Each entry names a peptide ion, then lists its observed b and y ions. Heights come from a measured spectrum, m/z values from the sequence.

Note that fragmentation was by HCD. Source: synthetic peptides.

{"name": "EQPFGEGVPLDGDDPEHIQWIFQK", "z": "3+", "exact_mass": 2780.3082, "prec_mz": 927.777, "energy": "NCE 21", "msms": {"1325.700": [3, "y(10)"], "1262.611": [67, "y(22)(2+)"], "1226.569": [1, "b(12)"], "1214.084": [4, "y(21)(2+)"], "1140.550": [24, "y(20)(2+)"], "1112.039": [9, "y(19)(2+)"], "1099.605": [1, "y(8)"], "1047.518": [36, "y(18)(2+)"], "1019.007": [6, "y(17)(2+)"], "969.473": [100, "y(16)(2+)"], "864.405": [6, "y(14)(2+)"], "844.384": [9, "b(8)"], "806.891": [6, "y(13)(2+)"], "720.867": [4, "y(11)(2+)"], "688.294": [5, "b(6)"], "663.354": [6, "y(10)(2+)"], "550.306": [1, "y(8)(2+)"], "502.230": [2, "b(4)"], "422.240": [2, "y(3)"], "355.161": [2, "b(3)"], "275.171": [1, "y(2)"], "258.108": [24, "b(2)"], "147.113": [1, "y(1)"]}}

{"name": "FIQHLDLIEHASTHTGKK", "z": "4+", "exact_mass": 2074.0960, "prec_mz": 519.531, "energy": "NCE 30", "msms": {"1095.554": [7, "y(10)"], "980.556": [8, "b(8)"], "867.472": [52, "b(7)"], "843.950": [27, "y(15)(2+)"], "829.453": [38, "y(8)"], "775.420": [54, "y(14)(2+)"], "758.416": [39, "y(7)"], "754.388": [48, "b(6)"], "718.878": [48, "y(13)(2+)"], "671.383": [8, "y(6)"], "661.365": [37, "y(12)(2+)"], "643.671": [54, "b(17)(3+)"], "643.350": [40, "y(17)(3+)"], "605.655": [29, "y(16)(3+)"], "604.823": [31, "y(11)(2+)"], "570.336": [8, "y(5)"], "562.969": [100, "y(15)(3+)"], "548.283": [68, "b(14)(3+)"], "548.281": [68, "y(10)(2+)"], "526.277": [8, "b(4)"], "483.759": [79, "y(9)(2+)"], "441.246": [8, "y(12)(3+)"], "433.277": [44, "y(4)"], "415.230": [6, "y(8)(2+)"], "403.551": [10, "y(11)(3+)"], "389.218": [16, "b(3)"], "377.698": [8, "b(6)(2+)"], "332.229": [18, "y(3)"], "322.842": [23, "y(9)(3+)"], "285.672": [4, "y(5)(2+)"], "261.160": [28, "b(2)"], "217.142": [6, "y(4)(2+)"], "147.113": [33, "y(1)"]}}

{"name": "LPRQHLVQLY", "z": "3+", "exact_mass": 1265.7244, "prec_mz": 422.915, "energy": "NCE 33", "msms": {"972.574": [6, "b(8)"], "844.515": [24, "b(7)"], "745.447": [18, "b(6)"], "632.363": [87, "b(5)"], "495.304": [3, "b(4)"], "486.791": [45, "b(8)(2+)"], "422.761": [61, "b(7)(2+)"], "373.227": [100, "b(6)(2+)"], "367.245": [2, "b(3)"], "316.685": [71, "b(5)(2+)"], "295.165": [4, "y(2)"], "182.081": [63, "y(1)"]}}

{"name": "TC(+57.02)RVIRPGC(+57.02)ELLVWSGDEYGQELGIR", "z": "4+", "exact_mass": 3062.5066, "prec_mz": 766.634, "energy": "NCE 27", "msms": {"1236.585": [10, "y(11)"], "1175.059": [8, "b(20)(2+)"], "1065.017": [89, "b(18)(2+)"], "1064.537": [8, "y(9)"], "1000.496": [29, "b(17)(2+)"], "942.982": [19, "b(16)(2+)"], "935.495": [50, "y(8)"], "914.471": [22, "b(15)(2+)"], "870.955": [56, "b(14)(2+)"], "869.409": [9, "b(22)(3+)"], "777.916": [100, "b(13)(2+)"], "772.431": [85, "y(7)"], "728.382": [31, "b(12)(2+)"], "715.410": [24, "y(6)"], "710.347": [7, "b(18)(3+)"], "671.840": [10, "b(11)(2+)"], "587.351": [21, "y(5)"], "458.309": [24, "y(4)"], "345.224": [34, "y(3)"], "288.203": [8, "y(2)"], "175.119": [31, "y(1)"]}}

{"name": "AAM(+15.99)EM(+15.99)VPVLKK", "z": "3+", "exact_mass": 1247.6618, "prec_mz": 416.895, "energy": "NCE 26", "msms": {"959.559": [5, "y(8)"], "830.517": [4, "y(7)"], "683.481": [7, "y(6)"], "665.263": [7, "b(6)"], "589.320": [27, "y(10)(2+)"], "584.413": [100, "y(5)"], "566.195": [39, "b(5)"], "553.801": [44, "y(9)(2+)"], "551.785": [1, "b(10)(2+)"], "487.360": [14, "y(4)"], "480.283": [10, "y(8)(2+)"], "419.159": [14, "b(4)"], "415.762": [2, "y(7)(2+)"], "388.292": [20, "y(3)"], "342.244": [1, "y(6)(2+)"], "292.710": [33, "y(5)(2+)"], "290.117": [4, "b(3)"], "275.208": [12, "y(2)"], "147.113": [10, "y(1)"], "143.081": [16, "b(2)"]}}

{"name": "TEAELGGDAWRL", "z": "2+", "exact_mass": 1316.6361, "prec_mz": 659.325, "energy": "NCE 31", "msms": {"1087.553": [49, "y(10)"], "1016.516": [23, "y(9)"], "887.473": [52, "y(8)"], "774.389": [100, "y(7)"], "717.368": [17, "y(6)"], "660.346": [4, "y(5)"], "545.319": [19, "y(4)"], "474.282": [3, "y(3)"], "431.177": [17, "b(4)"], "302.135": [26, "b(3)"], "288.203": [4, "y(2)"], "231.098": [45, "b(2)"], "132.102": [5, "y(1)"]}}

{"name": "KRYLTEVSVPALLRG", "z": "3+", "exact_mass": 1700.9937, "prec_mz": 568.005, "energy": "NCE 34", "msms": {"1076.610": [5, "b(9)"], "1040.610": [1, "y(10)"], "977.541": [9, "b(8)"], "911.567": [2, "y(9)"], "890.509": [3, "b(7)"], "812.499": [12, "y(8)"], "791.441": [9, "b(6)"], "725.467": [4, "y(7)"], "662.398": [1, "b(5)"], "626.398": [100, "y(6)"], "561.351": [2, "b(4)"], "538.809": [1, "b(9)(2+)"], "529.346": [16, "y(5)"], "489.274": [7, "b(8)(2+)"], "458.309": [10, "y(4)"], "448.267": [1, "b(3)"], "445.758": [5, "b(7)(2+)"], "396.224": [4, "b(6)(2+)"], "363.237": [1, "y(7)(2+)"], "345.224": [3, "y(3)"], "331.703": [1, "b(5)(2+)"], "313.703": [38, "y(6)(2+)"], "285.203": [1, "b(2)"], "232.140": [1, "y(2)"]}}

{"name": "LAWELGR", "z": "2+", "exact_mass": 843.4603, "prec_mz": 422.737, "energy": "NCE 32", "msms": {"731.383": [51, "y(6)"], "660.346": [100, "y(5)"], "500.250": [1, "b(4)"], "474.267": [54, "y(4)"], "371.208": [1, "b(3)"], "345.224": [39, "y(3)"], "330.677": [4, "y(5)(2+)"], "232.140": [9, "y(2)"], "185.128": [17, "b(2)"], "175.119": [9, "y(1)"]}}